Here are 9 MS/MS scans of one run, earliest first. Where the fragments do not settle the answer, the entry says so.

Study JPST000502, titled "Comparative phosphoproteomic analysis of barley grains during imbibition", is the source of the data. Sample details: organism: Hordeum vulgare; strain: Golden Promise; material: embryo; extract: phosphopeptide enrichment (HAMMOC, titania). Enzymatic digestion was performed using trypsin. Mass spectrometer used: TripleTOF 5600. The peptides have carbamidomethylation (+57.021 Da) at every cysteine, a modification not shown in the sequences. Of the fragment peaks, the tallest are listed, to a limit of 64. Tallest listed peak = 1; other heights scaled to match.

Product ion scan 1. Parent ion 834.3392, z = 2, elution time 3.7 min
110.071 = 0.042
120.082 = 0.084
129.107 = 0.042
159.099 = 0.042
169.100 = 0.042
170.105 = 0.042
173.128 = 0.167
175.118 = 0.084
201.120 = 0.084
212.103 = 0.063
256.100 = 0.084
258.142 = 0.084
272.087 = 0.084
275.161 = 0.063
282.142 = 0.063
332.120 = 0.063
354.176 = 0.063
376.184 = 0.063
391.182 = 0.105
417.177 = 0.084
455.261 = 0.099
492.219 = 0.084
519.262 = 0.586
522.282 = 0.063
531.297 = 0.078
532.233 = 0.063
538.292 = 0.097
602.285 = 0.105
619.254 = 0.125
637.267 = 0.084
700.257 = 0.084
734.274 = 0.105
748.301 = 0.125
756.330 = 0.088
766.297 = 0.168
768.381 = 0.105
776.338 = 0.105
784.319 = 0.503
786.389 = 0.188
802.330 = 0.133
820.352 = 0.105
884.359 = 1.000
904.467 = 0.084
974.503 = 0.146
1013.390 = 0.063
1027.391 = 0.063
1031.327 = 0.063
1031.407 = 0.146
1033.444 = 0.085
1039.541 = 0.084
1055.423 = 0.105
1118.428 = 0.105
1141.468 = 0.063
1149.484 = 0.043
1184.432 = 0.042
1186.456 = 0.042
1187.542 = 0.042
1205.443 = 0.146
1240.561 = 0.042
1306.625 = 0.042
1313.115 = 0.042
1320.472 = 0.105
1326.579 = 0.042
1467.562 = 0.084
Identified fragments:
519.262  y4
884.359  y7
1031.407  y8
1118.428  y9
1205.443  y10
1320.472  y11
1467.562  y12
734.274  y12(2+)
201.120  b2
784.319  b7
258.142  y2-NH3
455.261  y4-CH4SO
602.285  y5-H3PO4
786.389  y7-H3PO4
1013.390  y8-H2O
1141.468  y10-CH4SO
532.233  b5-H2O
766.297  b7-H2O
173.128  a2
120.082  immonium F
Proposed peptide: SLFDSSM[+15.9949]PST[+79.9663]PM[+15.9949]QK
Est. probability: 70%
Competing matches: SLFDSSM[+15.9949]PS[+79.9663]TPM[+15.9949]QK (30%)

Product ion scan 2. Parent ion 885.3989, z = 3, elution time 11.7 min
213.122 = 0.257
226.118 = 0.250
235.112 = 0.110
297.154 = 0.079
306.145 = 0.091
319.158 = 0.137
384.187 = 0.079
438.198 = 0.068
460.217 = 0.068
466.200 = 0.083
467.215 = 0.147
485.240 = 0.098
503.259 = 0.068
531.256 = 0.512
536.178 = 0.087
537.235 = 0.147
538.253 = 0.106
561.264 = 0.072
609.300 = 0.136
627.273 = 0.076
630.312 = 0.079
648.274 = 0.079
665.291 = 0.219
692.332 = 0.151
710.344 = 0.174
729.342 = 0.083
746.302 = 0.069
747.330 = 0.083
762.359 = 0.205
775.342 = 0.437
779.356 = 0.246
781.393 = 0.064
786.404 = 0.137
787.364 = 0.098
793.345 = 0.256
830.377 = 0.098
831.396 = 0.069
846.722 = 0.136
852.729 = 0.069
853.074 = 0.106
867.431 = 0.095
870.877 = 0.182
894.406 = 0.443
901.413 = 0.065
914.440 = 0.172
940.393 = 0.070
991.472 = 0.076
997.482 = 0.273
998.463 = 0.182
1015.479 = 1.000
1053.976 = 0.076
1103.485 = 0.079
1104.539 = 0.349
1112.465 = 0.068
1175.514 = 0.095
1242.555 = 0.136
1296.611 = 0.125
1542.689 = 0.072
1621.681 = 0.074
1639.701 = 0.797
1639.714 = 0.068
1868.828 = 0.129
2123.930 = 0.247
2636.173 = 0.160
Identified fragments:
319.158  y3
466.200  y4
537.235  y5
665.291  y6
793.345  y7
894.406  y8
1104.539  y10
1639.701  y15
870.877  y16(2+)
1868.828  y18
2123.930  y21
235.112  b2
306.145  b3
531.256  b5
914.440  b10
1015.479  b11
1296.611  b14
648.274  y6-NH3
775.342  y7-H2O
627.273  y11-H2O(2+)
1621.681  y15-H2O
1053.976  y21-NH3(2+)
997.482  b11-H2O
998.463  b11-NH3
503.259  a5
852.729  parent-H3PO4(3+)
226.118  int. PQ
297.154  int. APQ
384.187  int. QPGT
536.178  int. PPSSS[+79.9663]
Proposed peptide: YAAPQPGTGATPPSSS[+79.9663]PLTQQAM[+15.9949]DGK
Est. probability: 85%
Competing matches: YAAPQPGTGATPPSS[+79.9663]SPLTQQAM[+15.9949]DGK (5%); YAAPQPGTGATPPS[+79.9663]SSPLTQQAM[+15.9949]DGK (5%)
Modifications: phosphorylation on S16 and oxidation on M23 | Backbone bonds with an ion: 14 of 25 | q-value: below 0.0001

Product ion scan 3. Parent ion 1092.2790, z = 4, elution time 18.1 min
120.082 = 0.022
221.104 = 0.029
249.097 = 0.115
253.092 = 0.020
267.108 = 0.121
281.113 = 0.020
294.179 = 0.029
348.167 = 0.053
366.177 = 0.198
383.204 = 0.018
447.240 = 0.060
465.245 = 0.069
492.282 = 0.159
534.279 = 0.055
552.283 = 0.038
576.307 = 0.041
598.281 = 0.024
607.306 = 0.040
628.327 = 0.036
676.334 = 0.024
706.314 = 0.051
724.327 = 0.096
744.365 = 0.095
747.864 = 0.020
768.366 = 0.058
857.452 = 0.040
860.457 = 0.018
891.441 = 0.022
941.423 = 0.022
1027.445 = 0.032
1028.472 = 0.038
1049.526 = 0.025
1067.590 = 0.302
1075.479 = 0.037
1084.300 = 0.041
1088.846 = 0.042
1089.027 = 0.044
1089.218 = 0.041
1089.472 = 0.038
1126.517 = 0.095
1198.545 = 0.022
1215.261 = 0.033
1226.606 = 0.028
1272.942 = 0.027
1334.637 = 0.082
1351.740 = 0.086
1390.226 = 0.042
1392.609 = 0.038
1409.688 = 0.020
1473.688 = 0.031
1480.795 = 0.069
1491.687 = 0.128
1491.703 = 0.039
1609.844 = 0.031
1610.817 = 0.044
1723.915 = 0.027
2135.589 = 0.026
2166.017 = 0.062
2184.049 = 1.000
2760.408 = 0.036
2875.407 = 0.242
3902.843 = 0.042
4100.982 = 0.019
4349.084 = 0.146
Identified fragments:
294.179  y2
492.282  y4
607.306  y5
744.365  y6
857.452  y7
1067.590  y9
1351.740  y12
1480.795  y13
1609.844  y14
2875.407  y26
267.108  b2
366.177  b3
465.245  b4
552.283  b5
724.327  b7
1198.545  b11
1392.609  b13
1491.687  b14
249.097  b2-H2O
348.167  b3-H2O
447.240  b4-H2O
706.314  b7-H2O
1473.688  b14-H2O
253.092  int. HD
120.082  immonium F
Proposed peptide: EHVVSGDPYVDGHVPAITS[+79.9663]SNAAM[+15.9949]LLEEGNLPLIHDPTFK
Est. probability: 35%
Competing matches: EHVVSGDPYVDGHVPAITSS[+79.9663]NAAM[+15.9949]LLEEGNLPLIHDPTFK (35%); EHVVSGDPYVDGHVPAIT[+79.9663]SSNAAM[+15.9949]LLEEGNLPLIHDPTFK (20%)

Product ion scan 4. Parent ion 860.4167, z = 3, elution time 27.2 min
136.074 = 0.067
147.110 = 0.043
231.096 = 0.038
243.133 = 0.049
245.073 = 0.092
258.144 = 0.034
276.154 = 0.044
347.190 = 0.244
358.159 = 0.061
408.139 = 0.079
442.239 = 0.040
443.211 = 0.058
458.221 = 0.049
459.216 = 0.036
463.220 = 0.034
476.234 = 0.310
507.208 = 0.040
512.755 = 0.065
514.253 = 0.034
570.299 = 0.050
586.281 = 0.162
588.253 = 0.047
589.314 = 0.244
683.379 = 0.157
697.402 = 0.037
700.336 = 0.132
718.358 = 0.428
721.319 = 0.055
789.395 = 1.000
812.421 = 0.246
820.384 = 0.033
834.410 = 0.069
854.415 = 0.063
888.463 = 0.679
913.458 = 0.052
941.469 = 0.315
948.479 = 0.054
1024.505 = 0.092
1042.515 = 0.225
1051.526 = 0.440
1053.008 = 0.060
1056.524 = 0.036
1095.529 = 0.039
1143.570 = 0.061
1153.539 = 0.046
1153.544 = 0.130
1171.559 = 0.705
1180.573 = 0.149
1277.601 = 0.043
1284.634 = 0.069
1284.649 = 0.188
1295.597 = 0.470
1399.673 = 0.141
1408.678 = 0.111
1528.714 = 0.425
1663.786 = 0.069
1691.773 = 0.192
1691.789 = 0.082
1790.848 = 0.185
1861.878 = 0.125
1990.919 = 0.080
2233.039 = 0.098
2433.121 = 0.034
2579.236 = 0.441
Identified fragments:
147.110  y1
276.154  y2
347.190  y3
476.234  y4
589.314  y5
718.358  y6
789.395  y7
888.463  y8
1051.526  y9
1180.573  y10
1295.597  y11
1408.678  y12
442.239  b4
570.299  b5
683.379  b6
812.421  b7
941.469  b8
1042.515  b9
1171.559  b10
586.281  b10(2+)
1284.649  b11
1399.673  b12
700.336  b12(2+)
1528.714  b13
1691.773  b14
1790.848  b15
1861.878  b16
1990.919  b17
2233.039  b19
2433.121  b21
458.221  y4-H2O
1277.601  y11-H2O
1024.505  b9-H2O
512.755  b9-H2O(2+)
1153.544  b10-H2O
258.144  a3
854.415  parent-H2O(3+)
2579.236  parent
231.096  int. ET
243.133  int. LE
358.159  int. EID
408.139  int. DEY
443.211  int. AEIE
463.220  int. EYVA
507.208  int. DEYV
136.074  immonium Y
Proposed peptide: DGLRQLEETEIDEYVAEIEAEK
Est. probability: 99%
Modifications: none | Backbone bonds with an ion: 18 of 21 | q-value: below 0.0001

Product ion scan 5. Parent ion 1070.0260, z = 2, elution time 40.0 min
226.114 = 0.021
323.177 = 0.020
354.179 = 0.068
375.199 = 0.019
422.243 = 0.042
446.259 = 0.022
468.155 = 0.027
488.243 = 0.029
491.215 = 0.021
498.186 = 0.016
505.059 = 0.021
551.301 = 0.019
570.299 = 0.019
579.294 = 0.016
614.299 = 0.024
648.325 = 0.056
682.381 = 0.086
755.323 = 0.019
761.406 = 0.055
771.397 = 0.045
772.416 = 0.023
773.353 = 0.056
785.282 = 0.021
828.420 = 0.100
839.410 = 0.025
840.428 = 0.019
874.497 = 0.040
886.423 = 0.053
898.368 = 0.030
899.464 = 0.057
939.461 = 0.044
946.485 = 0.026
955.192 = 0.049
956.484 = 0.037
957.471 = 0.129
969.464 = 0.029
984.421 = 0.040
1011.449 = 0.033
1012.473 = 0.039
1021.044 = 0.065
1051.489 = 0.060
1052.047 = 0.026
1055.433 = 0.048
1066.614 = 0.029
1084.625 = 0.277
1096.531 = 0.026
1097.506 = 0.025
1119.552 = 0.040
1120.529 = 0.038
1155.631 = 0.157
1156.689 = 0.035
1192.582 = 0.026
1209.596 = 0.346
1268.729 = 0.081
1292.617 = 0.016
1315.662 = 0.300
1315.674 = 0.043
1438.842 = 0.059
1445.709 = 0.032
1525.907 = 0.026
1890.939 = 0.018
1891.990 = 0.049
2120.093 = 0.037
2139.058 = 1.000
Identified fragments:
446.259  y4
648.325  y6
761.406  y7
874.497  y8
1084.625  y10
1268.729  y12
1438.842  y14
1525.907  y15
984.421  b11
1055.433  b12
1066.614  y10-H2O
773.353  b10-H3PO4
886.423  b11-H3PO4
957.471  b12-H3PO4
1021.044  parent-H3PO4(2+)
2139.058  parent
Proposed peptide: GGSSGS[+79.9663]TSGLLAPLLLSDDLAK
Est. probability: 40%
Competing matches: GGSS[+79.9663]GSTSGLLAPLLLSDDLAK (20%); GGS[+79.9663]SGSTSGLLAPLLLSDDLAK (15%); GGSSGST[+79.9663]SGLLAPLLLSDDLAK (15%)

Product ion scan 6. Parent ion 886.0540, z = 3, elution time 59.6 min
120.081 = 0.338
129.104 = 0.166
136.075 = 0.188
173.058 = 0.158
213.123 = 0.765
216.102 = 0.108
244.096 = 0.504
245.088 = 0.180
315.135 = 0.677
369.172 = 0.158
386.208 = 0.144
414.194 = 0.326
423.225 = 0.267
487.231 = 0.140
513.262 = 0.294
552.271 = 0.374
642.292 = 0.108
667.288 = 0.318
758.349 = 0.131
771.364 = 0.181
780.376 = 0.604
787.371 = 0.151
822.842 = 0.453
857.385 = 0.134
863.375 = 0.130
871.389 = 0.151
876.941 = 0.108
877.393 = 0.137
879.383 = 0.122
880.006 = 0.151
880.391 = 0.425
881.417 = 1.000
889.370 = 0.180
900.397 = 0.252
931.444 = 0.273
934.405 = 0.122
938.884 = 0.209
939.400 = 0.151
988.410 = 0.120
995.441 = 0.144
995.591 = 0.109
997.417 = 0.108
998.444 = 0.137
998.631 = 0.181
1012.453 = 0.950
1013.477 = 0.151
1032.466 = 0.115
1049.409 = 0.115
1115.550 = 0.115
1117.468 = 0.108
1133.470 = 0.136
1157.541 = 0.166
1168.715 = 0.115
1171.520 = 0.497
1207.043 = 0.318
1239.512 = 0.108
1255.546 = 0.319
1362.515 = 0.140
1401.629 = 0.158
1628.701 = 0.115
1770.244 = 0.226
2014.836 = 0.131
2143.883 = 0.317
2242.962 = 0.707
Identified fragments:
423.225  y3
552.271  y4
667.288  y5
780.376  y6
881.417  y7
1012.453  y8
1255.546  y10
2014.836  y16
2143.883  y17
2242.962  y18
1171.520  y19(2+)
1207.043  y20(2+)
173.058  b2
244.096  b3
315.135  b4
414.194  b5
513.262  b6
771.364  b8
900.397  b9
1157.541  b11
1401.629  b13
822.842  b15(2+)
938.884  b17(2+)
995.441  b18(2+)
1117.468  b20(2+)
129.104  y1-H2O
934.405  y15-H2O(2+)
216.102  a3
880.391  parent-NH3(3+)
120.081  immonium F
Proposed peptide: DGAAVVEEEKEEDNEMTLDEFEK
Est. probability: 99%
Modifications: none | Backbone bonds with an ion: 16 of 22 | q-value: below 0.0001

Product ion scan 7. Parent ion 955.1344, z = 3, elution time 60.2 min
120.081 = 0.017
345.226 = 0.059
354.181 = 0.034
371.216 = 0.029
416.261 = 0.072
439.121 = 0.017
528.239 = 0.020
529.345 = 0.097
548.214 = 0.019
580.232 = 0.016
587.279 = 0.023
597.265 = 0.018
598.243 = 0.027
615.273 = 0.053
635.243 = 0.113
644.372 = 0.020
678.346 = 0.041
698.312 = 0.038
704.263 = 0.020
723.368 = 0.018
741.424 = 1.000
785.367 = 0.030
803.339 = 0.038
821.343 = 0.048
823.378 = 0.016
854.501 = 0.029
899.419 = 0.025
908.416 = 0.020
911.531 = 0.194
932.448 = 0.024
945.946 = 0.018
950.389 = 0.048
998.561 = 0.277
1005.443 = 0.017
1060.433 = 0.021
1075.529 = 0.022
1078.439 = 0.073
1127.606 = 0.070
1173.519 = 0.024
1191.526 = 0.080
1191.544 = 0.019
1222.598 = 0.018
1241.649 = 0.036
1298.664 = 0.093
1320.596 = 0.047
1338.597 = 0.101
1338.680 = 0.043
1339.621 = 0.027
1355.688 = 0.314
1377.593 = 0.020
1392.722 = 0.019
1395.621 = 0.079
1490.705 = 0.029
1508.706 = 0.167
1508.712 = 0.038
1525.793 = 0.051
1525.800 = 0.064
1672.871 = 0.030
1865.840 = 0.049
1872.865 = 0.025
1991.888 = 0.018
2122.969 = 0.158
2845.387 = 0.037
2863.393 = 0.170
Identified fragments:
345.226  y3
416.261  y4
529.345  y5
644.372  y6
741.424  y7
371.216  y7(2+)
854.501  y8
911.531  y9
998.561  y10
1127.606  y11
1241.649  y12
1298.664  y13
1355.688  y14
678.346  y14(2+)
1525.800  y16
1672.871  y17
439.121  b4
635.243  b6
821.343  b8
950.389  b9
1078.439  b10
1191.526  b11
1338.597  b12
1395.621  b13
1508.706  b14
1865.840  b18
2122.969  b21
704.263  b7-H2O
723.368  b8-H3PO4
803.339  b8-H2O
1060.433  b10-H2O
1173.519  b11-H2O
1320.596  b12-H2O
1377.593  b13-H2O
1490.705  b14-H2O
1991.888  b20-H2O
2863.393  parent
548.214  int. PSS[+79.9663]PV
120.081  immonium F
Proposed peptide: SPSS[+79.9663]PVSVEQLFGIGGNESGIPDIAGLR
Est. probability: 55%
Competing matches: S[+79.9663]PSSPVSVEQLFGIGGNESGIPDIAGLR (20%); SPS[+79.9663]SPVSVEQLFGIGGNESGIPDIAGLR (20%)

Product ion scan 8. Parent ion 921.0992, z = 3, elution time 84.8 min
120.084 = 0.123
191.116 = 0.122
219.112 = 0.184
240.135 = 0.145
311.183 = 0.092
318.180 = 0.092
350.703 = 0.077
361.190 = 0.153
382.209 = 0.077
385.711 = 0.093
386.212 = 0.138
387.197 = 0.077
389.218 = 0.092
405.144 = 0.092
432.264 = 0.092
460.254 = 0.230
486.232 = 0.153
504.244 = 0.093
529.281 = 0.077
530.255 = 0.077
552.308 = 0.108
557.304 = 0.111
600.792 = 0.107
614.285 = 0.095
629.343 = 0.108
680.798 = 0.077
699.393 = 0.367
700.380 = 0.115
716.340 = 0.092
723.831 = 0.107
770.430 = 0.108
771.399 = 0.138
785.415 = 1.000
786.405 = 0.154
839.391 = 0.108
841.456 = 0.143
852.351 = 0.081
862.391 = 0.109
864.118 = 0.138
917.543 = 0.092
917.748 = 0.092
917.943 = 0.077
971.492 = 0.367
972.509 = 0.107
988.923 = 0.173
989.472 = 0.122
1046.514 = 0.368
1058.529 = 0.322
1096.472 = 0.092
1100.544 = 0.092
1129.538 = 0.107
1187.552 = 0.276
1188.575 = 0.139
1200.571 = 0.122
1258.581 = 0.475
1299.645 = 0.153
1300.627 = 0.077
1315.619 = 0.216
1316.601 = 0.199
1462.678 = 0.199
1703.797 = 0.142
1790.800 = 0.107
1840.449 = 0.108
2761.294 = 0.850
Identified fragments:
504.244  y4
785.415  y7
971.492  y8
1058.529  y9
1187.552  y10
1315.619  y12
1462.678  y13
1129.538  b11
1200.571  b12
600.792  b12(2+)
1299.645  b13
723.831  b14(2+)
1703.797  b17
1790.800  b18
1258.581  b24(2+)
486.232  y4-H2O
2761.294  parent
405.144  int. M[+15.9949]GAE
Proposed peptide: KTT[+79.9663]PPPVAGEAAVM[+15.9949]GAESWPALEEAR
Est. probability: 65%
Competing matches: KT[+79.9663]TPPPVAGEAAVM[+15.9949]GAESWPALEEAR (20%)

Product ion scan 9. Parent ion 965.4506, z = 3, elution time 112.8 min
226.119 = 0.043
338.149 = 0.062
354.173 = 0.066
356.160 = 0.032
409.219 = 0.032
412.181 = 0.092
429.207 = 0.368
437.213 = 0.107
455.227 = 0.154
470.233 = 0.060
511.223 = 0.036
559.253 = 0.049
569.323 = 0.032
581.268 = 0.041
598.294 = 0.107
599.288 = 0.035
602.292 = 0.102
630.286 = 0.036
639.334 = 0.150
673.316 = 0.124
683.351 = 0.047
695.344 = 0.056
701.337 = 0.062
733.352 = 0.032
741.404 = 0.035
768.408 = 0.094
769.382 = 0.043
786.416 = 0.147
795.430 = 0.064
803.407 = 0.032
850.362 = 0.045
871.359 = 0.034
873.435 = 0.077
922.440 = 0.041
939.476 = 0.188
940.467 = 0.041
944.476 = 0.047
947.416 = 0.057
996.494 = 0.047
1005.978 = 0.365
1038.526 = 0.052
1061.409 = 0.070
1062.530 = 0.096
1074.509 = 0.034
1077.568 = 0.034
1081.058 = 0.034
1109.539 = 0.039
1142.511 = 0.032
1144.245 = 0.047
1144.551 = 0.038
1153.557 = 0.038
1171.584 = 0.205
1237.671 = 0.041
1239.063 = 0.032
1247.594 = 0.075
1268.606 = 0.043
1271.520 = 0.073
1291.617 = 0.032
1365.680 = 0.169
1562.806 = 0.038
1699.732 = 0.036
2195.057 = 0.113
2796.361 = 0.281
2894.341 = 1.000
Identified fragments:
569.323  y4
939.476  y8
470.233  y8(2+)
1038.526  y9
1153.557  y10
1268.606  y11
1005.978  y18(2+)
1062.530  y19(2+)
2195.057  y20
1171.584  y21(2+)
922.440  y8-NH3
356.160  b4-H3PO4
455.227  b5-H3PO4
602.292  b6-H3PO4
786.416  b8-H3PO4
1247.594  b24-H3PO4(2+)
2894.341  parent
559.253  int. PENFA
630.286  int. PENFAA
Proposed peptide: ASQS[+79.9663]VFALPENFAALDDVPASDEHRK
Est. probability: 50%
Competing matches: AS[+79.9663]QSVFALPENFAALDDVPASDEHRK (40%)